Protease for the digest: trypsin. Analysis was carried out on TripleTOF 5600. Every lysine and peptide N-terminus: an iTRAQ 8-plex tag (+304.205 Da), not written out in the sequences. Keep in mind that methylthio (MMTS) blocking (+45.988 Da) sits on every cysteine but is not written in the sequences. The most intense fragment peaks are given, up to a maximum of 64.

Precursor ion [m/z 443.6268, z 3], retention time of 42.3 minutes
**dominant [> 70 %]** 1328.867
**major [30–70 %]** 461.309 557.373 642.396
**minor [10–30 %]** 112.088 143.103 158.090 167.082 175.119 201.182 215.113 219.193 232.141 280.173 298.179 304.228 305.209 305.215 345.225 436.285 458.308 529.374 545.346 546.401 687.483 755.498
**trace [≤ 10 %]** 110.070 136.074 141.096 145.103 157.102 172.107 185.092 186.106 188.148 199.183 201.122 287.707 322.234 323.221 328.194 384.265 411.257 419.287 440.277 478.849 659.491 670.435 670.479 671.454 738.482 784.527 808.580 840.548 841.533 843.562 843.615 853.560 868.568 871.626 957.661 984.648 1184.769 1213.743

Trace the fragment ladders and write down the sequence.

The precursor has m/z 443.6268 and charge 3+, which gives a neutral mass of 1327.859 Da.

y ions read from the C-terminal end; the starting point is water plus a proton (19.018):
y1 175.119: +156.101 = R
y2 232.141: +57.022 = G
y3 345.225: +113.084 = L/I
y4 458.308: +113.083 = L/I
y5 545.346: +87.038 = S
y6 642.396: +97.050 = P
y8 868.568: +226.172 = perhaps L/I + L/I
From the last y ion to the intact peptide (MH+): 460.30 = R with the terminal +304.21

Series: b; read from: N-terminus; start: a proton (1.007):
b1 461.309: +460.302 = R with the terminal +304.21
b3 687.483: +226.174 = perhaps L/I + L/I
b4 784.527: +97.044 = P
b6 984.648: +200.121 = a gap (could be L/I + S, or T + V, in either order)
Subtracting water and the last b ion from MH+: 326.21 = residues left unassigned

That gives R{226.174}PSLLGR; these steps do not settle the rest. L = Leu or Ile.

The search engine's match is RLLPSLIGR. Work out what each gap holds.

The gap of 226.174 is LL, calculated 226.168.
Its calculated mass is 1327.861 Da, and the precursor gives 1327.859.

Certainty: almost certain
Fragment annotation: {"1328.867": "precursor", "642.396": "y6", "461.309": "b1", "557.373": "b2-NH3", "175.119": "y1", "545.346": "y5", "687.483": "b3", "158.090": "y1-NH3", "215.113": "y2-NH3", "112.088": "immonium R-NH3", "305.215": "whole tag", "546.401": "a2", "436.285": "b5^2", "167.082": "int(PS-H2O)", "345.225": "y3", "232.141": "y2", "298.179": "int(LPS)", "458.308": "y4", "185.092": "int(PS)", "201.122": "int(SL)", "659.491": "a3", "984.648": "b6", "328.194": "y3-NH3", "287.707": "b2^2", "384.265": "b4-NH3^2", "411.257": "int(LLPS)", "784.527": "b4", "853.560": "b5-H2O", "868.568": "y8"}